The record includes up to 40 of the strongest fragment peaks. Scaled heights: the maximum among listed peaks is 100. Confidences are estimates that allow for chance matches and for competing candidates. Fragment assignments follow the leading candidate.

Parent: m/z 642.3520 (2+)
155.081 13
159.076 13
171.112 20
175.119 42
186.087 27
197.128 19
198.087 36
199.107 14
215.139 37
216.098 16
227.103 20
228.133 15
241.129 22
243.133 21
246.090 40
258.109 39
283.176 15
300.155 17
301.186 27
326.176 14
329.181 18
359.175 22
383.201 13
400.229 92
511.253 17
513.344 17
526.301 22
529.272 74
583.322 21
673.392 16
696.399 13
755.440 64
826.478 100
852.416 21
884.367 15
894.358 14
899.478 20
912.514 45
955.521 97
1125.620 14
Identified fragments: 155.081 GP internal; 159.076 b2; 171.112 GL internal; 175.119 y1; 198.087 b3-H2O; 215.139 LE-CO internal; 216.098 b3; 243.133 LE internal; 300.155 GLE internal; 301.186 a4; 329.181 b4; 383.201 y4-NH3; 400.229 y4; 511.253 b6-H2O; 826.478 y8; 955.521 y9; 1125.620 y11
Candidate: GTGLEALIEGPAR
ID confidence: 99%
Mods: none; Theoretical neutral mass: 1282.6881 Da; Error: +1.0 ppm; Matched intensity: 50%; Bonds covered: 6 of 12; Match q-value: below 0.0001; Species: Ruegeria pomeroyi; Neutral mass: 1282.689 Da; Order not shown by the fragments: G1-T2, A6-E9, G10-A12

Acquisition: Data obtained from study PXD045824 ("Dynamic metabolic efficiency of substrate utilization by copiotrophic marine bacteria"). Species listed for the study: Alteromonas macleodii and Ruegeria pomeroyi DSS-3. Experimental condition: strain: DSS-3; material: cells; medium: acetate. Enzyme: trypsin. The mass spectrometer used for acquisition was Orbitrap Fusion.